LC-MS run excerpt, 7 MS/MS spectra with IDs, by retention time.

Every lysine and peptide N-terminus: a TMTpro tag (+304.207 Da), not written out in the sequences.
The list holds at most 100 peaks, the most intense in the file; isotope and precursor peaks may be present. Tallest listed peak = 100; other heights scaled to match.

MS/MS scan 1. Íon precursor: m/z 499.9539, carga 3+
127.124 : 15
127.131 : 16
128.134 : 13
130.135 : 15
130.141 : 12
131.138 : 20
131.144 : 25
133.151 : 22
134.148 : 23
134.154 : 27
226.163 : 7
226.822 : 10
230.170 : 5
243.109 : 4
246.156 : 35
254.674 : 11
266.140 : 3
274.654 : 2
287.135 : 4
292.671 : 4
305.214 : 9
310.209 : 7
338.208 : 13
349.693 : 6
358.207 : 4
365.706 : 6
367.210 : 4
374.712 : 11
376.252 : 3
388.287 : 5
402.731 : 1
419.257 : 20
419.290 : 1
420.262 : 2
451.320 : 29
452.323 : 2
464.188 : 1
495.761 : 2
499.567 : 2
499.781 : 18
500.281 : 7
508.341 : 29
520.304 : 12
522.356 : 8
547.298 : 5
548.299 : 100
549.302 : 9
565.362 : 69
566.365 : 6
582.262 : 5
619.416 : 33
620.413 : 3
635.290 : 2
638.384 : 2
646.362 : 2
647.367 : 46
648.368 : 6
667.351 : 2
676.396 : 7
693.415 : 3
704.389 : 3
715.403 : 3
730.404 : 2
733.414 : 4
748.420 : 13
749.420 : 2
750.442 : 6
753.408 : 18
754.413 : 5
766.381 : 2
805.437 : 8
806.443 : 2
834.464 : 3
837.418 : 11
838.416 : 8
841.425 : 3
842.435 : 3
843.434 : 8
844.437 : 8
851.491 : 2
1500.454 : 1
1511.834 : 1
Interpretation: NEVTGQGGK [99%]
Peak assignments: 451.320 -> y1, 226.163 -> y1^2, 508.341 -> y2, 254.674 -> y2^2, 565.362 -> y3, 693.415 -> y4, 750.442 -> y5, 851.491 -> y6, 419.257 -> b1, 548.299 -> b2, 647.367 -> b3, 748.420 -> b4, 805.437 -> b5, 676.396 -> y4-17, 733.414 -> y5-17, 367.210 -> y5-17^2, 834.464 -> y6-17, 730.404 -> b4-18, 520.304 -> a2, 243.109 -> internal GQG, 287.135 -> internal TGQ, 305.214 -> whole tag, 127.124 -> tag reporter, 127.131 -> tag reporter, 128.134 -> tag reporter, 130.135 -> tag reporter, 130.141 -> tag reporter, 131.138 -> tag reporter, 131.144 -> tag reporter, 133.151 -> tag reporter, 134.148 -> tag reporter, 134.154 -> tag reporter, 420.262 -> b1 iso1, 452.323 -> y1 iso1, 549.302 -> b2 iso1, 566.365 -> y3 iso1, 648.368 -> b3 iso1, 749.420 -> b4 iso1, 806.443 -> b5 iso1

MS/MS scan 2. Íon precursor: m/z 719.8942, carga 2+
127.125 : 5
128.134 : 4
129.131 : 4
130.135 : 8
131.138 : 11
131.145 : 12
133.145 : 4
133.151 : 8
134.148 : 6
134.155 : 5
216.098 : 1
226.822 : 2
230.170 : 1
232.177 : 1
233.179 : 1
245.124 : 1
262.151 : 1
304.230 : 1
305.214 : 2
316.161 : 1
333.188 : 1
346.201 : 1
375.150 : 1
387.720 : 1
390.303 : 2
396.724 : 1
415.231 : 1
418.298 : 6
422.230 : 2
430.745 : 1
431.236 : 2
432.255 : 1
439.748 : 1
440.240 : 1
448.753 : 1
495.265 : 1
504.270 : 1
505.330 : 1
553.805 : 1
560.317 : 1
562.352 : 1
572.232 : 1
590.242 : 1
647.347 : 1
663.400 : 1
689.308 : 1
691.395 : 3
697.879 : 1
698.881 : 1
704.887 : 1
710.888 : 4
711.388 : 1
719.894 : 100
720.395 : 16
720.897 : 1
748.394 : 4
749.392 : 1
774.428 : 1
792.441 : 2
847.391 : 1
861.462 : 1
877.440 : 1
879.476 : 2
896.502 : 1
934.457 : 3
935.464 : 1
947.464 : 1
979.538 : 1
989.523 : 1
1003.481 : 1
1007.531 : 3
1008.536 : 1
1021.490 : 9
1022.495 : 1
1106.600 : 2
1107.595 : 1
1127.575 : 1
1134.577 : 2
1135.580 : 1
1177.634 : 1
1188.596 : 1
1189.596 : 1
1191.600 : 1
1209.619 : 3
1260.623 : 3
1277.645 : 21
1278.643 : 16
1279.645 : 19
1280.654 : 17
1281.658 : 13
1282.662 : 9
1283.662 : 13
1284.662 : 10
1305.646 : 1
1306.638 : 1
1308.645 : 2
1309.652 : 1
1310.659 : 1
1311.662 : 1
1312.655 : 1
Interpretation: LSGETSQVASR [99%]
Peak assignments: 262.151 -> y2, 333.188 -> y3, 432.255 -> y4, 560.317 -> y5, 647.347 -> y6, 748.394 -> y7, 877.440 -> y8, 934.457 -> y9, 1021.490 -> y10, 418.298 -> b1, 505.330 -> b2, 562.352 -> b3, 691.395 -> b4, 792.441 -> b5, 879.476 -> b6, 1007.531 -> b7, 1106.600 -> b8, 1177.634 -> b9, 245.124 -> y2-17, 316.161 -> y3-17, 415.231 -> y4-17, 1003.481 -> y10-18, 774.428 -> b5-18, 861.462 -> b6-18, 989.523 -> b7-18, 390.303 -> a1, 663.400 -> a4, 979.538 -> a7, 710.888 -> precursor-18^2, 719.894 -> precursor^2, 375.150 -> internal SGET, 305.214 -> whole tag, 127.125 -> tag reporter, 128.134 -> tag reporter, 129.131 -> tag reporter, 130.135 -> tag reporter, 131.138 -> tag reporter, 131.145 -> tag reporter, 133.145 -> tag reporter, 133.151 -> tag reporter, 134.148 -> tag reporter, 134.155 -> tag reporter, 711.388 -> precursor-18^2 iso1, 720.395 -> precursor^2 iso1, 720.897 -> precursor^2 iso2, 749.392 -> y7 iso1, 935.464 -> y9 iso1, 1008.536 -> b7 iso1, 1022.495 -> y10 iso1, 1107.595 -> b8 iso1

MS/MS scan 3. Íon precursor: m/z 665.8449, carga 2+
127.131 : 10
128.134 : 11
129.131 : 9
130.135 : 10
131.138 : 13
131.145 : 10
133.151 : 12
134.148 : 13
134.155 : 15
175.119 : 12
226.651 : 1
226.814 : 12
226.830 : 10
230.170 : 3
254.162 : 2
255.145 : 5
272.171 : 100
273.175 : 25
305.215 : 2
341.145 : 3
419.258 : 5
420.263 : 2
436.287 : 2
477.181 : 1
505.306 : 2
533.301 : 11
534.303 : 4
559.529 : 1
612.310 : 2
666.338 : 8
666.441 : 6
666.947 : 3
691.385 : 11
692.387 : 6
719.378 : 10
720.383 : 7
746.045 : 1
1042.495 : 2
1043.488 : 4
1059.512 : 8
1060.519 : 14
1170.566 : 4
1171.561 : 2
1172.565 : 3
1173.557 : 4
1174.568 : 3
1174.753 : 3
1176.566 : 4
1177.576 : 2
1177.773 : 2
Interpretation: NNWPQDPR [98%]
Peak assignments: 175.119 -> y1, 272.171 -> y2, 612.310 -> y5, 419.258 -> b1, 533.301 -> b2, 719.378 -> b3, 1059.512 -> b6, 254.162 -> y2-18, 255.145 -> y2-17, 1042.495 -> b6-17, 505.306 -> a2, 691.385 -> a3, 341.145 -> internal PQD, 305.215 -> whole tag, 127.131 -> tag reporter, 128.134 -> tag reporter, 129.131 -> tag reporter, 130.135 -> tag reporter, 131.138 -> tag reporter, 131.145 -> tag reporter, 133.151 -> tag reporter, 134.148 -> tag reporter, 134.155 -> tag reporter, 273.175 -> y2 iso1, 420.263 -> b1 iso1, 534.303 -> b2 iso1, 692.387 -> a3 iso1, 720.383 -> b3 iso1

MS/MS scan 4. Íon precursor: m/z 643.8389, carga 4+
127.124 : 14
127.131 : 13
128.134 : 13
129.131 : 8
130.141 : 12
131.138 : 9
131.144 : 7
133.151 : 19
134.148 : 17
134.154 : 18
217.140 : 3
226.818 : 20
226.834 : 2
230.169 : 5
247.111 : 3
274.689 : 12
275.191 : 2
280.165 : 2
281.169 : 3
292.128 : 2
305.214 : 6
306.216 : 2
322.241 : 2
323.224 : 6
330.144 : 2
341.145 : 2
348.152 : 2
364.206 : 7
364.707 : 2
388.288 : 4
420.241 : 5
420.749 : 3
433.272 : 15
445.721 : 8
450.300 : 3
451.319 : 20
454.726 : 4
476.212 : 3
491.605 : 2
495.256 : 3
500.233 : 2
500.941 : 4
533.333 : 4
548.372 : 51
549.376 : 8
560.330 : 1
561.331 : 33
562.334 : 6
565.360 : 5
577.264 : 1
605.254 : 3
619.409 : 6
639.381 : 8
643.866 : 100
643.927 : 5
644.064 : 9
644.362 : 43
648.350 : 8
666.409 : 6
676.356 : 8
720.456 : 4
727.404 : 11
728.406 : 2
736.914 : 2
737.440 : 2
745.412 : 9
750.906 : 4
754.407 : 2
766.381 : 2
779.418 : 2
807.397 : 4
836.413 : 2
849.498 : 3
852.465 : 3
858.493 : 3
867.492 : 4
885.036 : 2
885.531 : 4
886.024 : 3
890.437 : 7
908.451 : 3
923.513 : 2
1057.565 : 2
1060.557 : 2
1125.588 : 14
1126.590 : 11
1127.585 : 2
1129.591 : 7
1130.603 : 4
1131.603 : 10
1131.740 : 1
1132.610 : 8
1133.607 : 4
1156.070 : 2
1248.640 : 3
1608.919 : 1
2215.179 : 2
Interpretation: QQPSISDSTPSYQETAPK [99%]
Peak assignments: 451.319 -> y1, 548.372 -> y2, 274.689 -> y2^2, 619.409 -> y3, 720.456 -> y4, 849.498 -> y5, 433.272 -> b1, 561.331 -> b2, 745.412 -> b4, 858.493 -> b5, 1060.557 -> b7, 1248.640 -> b9, 727.404 -> b4-18, 533.333 -> a2, 292.128 -> internal YQ, 330.144 -> internal PSY-18, 348.152 -> internal PSY, 476.212 -> internal PSYQ, 500.233 -> internal PSISD, 605.254 -> internal PSYQE, 305.214 -> whole tag, 127.124 -> tag reporter, 127.131 -> tag reporter, 128.134 -> tag reporter, 129.131 -> tag reporter, 130.141 -> tag reporter, 131.138 -> tag reporter, 131.144 -> tag reporter, 133.151 -> tag reporter, 134.148 -> tag reporter, 134.154 -> tag reporter, 275.191 -> y2^2 iso1, 306.216 -> whole tag iso1, 549.376 -> y2 iso1, 562.334 -> b2 iso1, 728.406 -> b4-18 iso1

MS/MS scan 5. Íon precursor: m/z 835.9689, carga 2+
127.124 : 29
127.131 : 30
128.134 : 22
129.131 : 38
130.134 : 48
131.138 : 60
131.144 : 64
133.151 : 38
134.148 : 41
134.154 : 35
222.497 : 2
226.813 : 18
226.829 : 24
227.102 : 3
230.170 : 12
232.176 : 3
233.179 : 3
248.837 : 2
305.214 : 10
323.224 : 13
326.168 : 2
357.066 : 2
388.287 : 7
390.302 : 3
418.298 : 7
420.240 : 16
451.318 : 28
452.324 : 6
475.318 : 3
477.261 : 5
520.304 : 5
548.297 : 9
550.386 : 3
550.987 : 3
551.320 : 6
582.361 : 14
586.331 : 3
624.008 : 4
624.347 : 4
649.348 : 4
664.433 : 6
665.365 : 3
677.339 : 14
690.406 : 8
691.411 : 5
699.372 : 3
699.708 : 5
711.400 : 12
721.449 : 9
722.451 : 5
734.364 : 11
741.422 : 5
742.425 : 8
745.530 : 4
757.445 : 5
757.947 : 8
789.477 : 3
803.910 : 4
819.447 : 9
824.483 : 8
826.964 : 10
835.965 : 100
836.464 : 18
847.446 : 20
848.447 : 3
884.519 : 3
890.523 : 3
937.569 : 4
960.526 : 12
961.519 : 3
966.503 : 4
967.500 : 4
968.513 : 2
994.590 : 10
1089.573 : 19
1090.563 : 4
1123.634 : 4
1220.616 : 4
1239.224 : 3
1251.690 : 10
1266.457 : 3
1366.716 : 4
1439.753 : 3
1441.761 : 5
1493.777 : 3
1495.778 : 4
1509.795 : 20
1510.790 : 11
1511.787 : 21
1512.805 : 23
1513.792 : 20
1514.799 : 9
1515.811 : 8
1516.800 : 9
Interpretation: DGAEGLLEMK [99%]
Peak assignments: 451.318 -> y1, 582.361 -> y2, 711.400 -> y3, 824.483 -> y4, 937.569 -> y5, 994.590 -> y6, 1123.634 -> y7, 1251.690 -> y9, 420.240 -> b1, 477.261 -> b2, 548.297 -> b3, 677.339 -> b4, 734.364 -> b5, 847.446 -> b6, 960.526 -> b7, 1089.573 -> b8, 1220.616 -> b9, 520.304 -> a3, 649.348 -> a4, 819.447 -> a6, 826.964 -> precursor-18^2, 835.965 -> precursor^2, 305.214 -> whole tag, 127.124 -> tag reporter, 127.131 -> tag reporter, 128.134 -> tag reporter, 129.131 -> tag reporter, 130.134 -> tag reporter, 131.138 -> tag reporter, 131.144 -> tag reporter, 133.151 -> tag reporter, 134.148 -> tag reporter, 134.154 -> tag reporter, 452.324 -> y1 iso1, 836.464 -> precursor^2 iso1, 848.447 -> b6 iso1

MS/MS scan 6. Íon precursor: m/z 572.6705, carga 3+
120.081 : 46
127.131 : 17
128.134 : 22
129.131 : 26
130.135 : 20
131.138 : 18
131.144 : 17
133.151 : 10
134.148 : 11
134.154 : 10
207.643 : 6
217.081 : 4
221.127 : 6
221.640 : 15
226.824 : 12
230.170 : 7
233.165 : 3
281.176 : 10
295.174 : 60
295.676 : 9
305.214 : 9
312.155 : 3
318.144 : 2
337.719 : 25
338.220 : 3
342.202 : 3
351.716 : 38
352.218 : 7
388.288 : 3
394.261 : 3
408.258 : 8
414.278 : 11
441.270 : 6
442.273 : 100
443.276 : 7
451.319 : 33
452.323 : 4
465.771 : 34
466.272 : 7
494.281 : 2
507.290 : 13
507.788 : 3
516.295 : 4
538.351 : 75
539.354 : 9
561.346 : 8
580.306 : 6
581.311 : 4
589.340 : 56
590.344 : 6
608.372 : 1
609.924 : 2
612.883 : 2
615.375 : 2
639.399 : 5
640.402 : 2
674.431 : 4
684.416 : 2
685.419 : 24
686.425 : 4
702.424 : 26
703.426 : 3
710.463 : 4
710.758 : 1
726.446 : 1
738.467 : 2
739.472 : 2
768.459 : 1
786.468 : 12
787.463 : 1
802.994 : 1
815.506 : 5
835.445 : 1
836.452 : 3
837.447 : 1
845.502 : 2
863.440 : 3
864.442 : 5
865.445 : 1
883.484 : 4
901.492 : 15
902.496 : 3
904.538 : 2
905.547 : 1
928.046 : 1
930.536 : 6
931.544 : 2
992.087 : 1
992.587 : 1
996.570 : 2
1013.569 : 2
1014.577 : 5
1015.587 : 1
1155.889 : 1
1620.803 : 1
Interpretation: HFLLDTFSK [99%]
Peak assignments: 451.319 -> y1, 538.351 -> y2, 685.419 -> y3, 786.468 -> y4, 901.492 -> y5, 1014.577 -> y6, 442.273 -> b1, 221.640 -> b1^2, 589.340 -> b2, 295.174 -> b2^2, 702.424 -> b3, 351.716 -> b3^2, 815.506 -> b4, 408.258 -> b4^2, 930.536 -> b5, 465.771 -> b5^2, 516.295 -> b6^2, 768.459 -> y4-18, 883.484 -> y5-18, 996.570 -> y6-18, 684.416 -> b3-18, 1013.569 -> b6-18, 507.290 -> b6-18^2, 414.278 -> a1, 561.346 -> a2, 674.431 -> a3, 217.081 -> internal DT, 342.202 -> internal LLD, 120.081 -> immonium F, 305.214 -> whole tag, 127.131 -> tag reporter, 128.134 -> tag reporter, 129.131 -> tag reporter, 130.135 -> tag reporter, 131.138 -> tag reporter, 131.144 -> tag reporter, 133.151 -> tag reporter, 134.148 -> tag reporter, 134.154 -> tag reporter, 295.676 -> b2^2 iso1, 352.218 -> b3^2 iso1, 443.276 -> b1 iso1, 452.323 -> y1 iso1, 466.272 -> b5^2 iso1, 507.788 -> b6-18^2 iso1, 539.354 -> y2 iso1, 590.344 -> b2 iso1, 686.425 -> y3 iso1, 703.426 -> b3 iso1, 902.496 -> y5 iso1, 931.544 -> b5 iso1, 1015.587 -> y6 iso1

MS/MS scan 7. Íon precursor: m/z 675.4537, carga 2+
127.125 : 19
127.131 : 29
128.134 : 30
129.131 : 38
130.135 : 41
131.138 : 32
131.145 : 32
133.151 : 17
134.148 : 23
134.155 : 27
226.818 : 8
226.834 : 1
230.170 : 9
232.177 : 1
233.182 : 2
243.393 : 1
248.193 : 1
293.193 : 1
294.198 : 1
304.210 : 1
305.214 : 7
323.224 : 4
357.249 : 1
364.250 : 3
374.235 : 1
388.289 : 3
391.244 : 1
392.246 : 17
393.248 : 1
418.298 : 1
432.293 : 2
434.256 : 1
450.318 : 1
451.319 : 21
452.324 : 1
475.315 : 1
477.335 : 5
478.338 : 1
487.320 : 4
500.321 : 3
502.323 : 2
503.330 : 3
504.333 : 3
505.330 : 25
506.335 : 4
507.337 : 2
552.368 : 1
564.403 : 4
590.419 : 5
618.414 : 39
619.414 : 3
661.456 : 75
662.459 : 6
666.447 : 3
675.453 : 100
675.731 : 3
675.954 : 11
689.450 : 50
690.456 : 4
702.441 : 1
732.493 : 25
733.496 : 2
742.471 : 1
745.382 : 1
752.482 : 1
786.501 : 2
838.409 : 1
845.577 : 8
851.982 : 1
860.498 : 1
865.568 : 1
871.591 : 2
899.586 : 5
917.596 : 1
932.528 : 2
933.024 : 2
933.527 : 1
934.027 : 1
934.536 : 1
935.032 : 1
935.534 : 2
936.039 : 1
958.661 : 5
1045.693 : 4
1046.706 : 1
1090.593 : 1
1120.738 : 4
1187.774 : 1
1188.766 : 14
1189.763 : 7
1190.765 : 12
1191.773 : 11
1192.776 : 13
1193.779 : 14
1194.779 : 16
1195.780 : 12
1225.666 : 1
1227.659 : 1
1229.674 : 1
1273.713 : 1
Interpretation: SLLAPLK [99%]
Peak assignments: 451.319 -> y1, 564.403 -> y2, 661.456 -> y3, 732.493 -> y4, 845.577 -> y5, 958.661 -> y6, 392.246 -> b1, 505.330 -> b2, 618.414 -> b3, 689.450 -> b4, 786.501 -> b5, 899.586 -> b6, 487.320 -> b2-18, 364.250 -> a1, 477.335 -> a2, 590.419 -> a3, 871.591 -> a6, 666.447 -> precursor-18^2, 675.453 -> precursor^2, 305.214 -> whole tag, 127.125 -> tag reporter, 127.131 -> tag reporter, 128.134 -> tag reporter, 129.131 -> tag reporter, 130.135 -> tag reporter, 131.138 -> tag reporter, 131.145 -> tag reporter, 133.151 -> tag reporter, 134.148 -> tag reporter, 134.155 -> tag reporter, 393.248 -> b1 iso1, 452.324 -> y1 iso1, 478.338 -> a2 iso1, 506.335 -> b2 iso1, 507.337 -> b2 iso2, 619.414 -> b3 iso1, 662.459 -> y3 iso1, 675.954 -> precursor^2 iso1, 690.456 -> b4 iso1, 733.496 -> y4 iso1

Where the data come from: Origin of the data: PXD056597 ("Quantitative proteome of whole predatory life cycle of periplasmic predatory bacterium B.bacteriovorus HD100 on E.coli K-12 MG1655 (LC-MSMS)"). The sample was prepared from Bdellovibrio bacteriovorus HD100. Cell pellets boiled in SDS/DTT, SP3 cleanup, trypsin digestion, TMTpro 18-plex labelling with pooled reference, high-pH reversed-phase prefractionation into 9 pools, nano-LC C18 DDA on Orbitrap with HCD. Recorded for this sample: strain: HD100 and K-12 MG1655; material: cell pellet; genotype: wild type; medium: Ca/HEPES buffer. The digest was prepared with trypsin. Note that the instrument was Orbitrap Fusion Lumos.